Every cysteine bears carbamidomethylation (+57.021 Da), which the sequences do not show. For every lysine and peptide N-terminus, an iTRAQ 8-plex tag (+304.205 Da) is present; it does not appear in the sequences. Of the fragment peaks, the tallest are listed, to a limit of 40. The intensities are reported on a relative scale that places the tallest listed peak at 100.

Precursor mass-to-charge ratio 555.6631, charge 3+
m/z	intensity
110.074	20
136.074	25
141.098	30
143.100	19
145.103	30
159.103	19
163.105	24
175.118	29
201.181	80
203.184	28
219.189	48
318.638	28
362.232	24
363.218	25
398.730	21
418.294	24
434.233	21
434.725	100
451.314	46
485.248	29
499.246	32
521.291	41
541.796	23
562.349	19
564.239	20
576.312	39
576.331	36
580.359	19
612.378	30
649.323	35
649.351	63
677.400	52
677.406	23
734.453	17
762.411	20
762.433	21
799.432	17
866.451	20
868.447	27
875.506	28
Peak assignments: 451.314 (y(1)), 580.359 (y(2)), 677.406 (y(3)), 521.291 (b(2)), 649.351 (b(4)), 762.433 (b(5)), 875.506 (b(6)), 562.349 (y(2)-H2O)
ID: TN[Deamidated]AGILLPEK
Certainty: secure
Mods: deamidation on N2
Monoisotopic mass: 1663.9970 Da
Error: -17.7 ppm
Bonds covered: 7 of 9
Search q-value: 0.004
From protein: Protein groES (Ahy_A10g047357, A0A445B2D9)
Taxon: Arachis hypogaea
Measured neutral mass: 1663.967 Da
Order not shown by the fragments: T1-N2, A3-G4

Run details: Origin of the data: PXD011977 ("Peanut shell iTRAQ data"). The specimen is from Arachis hypogaea. Sample details: run type: fraction series; material: shell; extract: high-pH reversed-phase peptide fraction; itraq channels: mixed treatment conditions. Protease used: trypsin. Spectrometer: TripleTOF 5600.